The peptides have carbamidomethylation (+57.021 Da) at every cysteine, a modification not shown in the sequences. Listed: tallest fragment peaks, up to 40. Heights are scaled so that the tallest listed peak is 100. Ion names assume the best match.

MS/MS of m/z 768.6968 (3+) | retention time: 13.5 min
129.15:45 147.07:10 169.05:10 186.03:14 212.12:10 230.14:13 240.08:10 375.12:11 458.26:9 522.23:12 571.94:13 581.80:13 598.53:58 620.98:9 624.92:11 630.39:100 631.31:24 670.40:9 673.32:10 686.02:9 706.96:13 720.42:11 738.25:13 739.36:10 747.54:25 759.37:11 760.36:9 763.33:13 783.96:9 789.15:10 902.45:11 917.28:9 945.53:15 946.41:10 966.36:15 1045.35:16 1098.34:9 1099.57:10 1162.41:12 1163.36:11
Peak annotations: 129.15 y1-H2O, 147.07 y1, 169.05 b2-NH3, 186.03 b2, 375.12 y3, 522.23 y4, 571.94 b10(2+), 581.80 y10(2+), 630.39 y11(2+), 673.32 y17(3+), 706.96 y18(3+), 738.25 y6, 759.37 y13(2+), 783.96 b14(2+), 917.28 b8, 945.53 y16(2+), 966.36 y8, 1045.35 b9, 1162.41 y10, 1163.36 y10 13C
Possible identities:
#1 ANTKDEEEKPPVVETDM[+15.9949]PMK | good
#2 ANTKDEEEKPPVVETDMPM[+15.9949]K | speculative
PTMs: oxidation on M17 | Formula: C96H158N24O37S2 | Calculated monoisotopic mass: 2303.0661 Da | Precursor error: +1.1 ppm | Explained intensity: 57% | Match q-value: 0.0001 | Protein's organism: Drosophila melanogaster

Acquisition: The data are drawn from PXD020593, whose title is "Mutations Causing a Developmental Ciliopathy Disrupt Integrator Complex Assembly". The study's record names Drosophila melanogaster and Homo sapiens. The digest was prepared with trypsin. Mass spectrometer used: Orbitrap Fusion. Fragment m/z values are accurate only to about 0.5.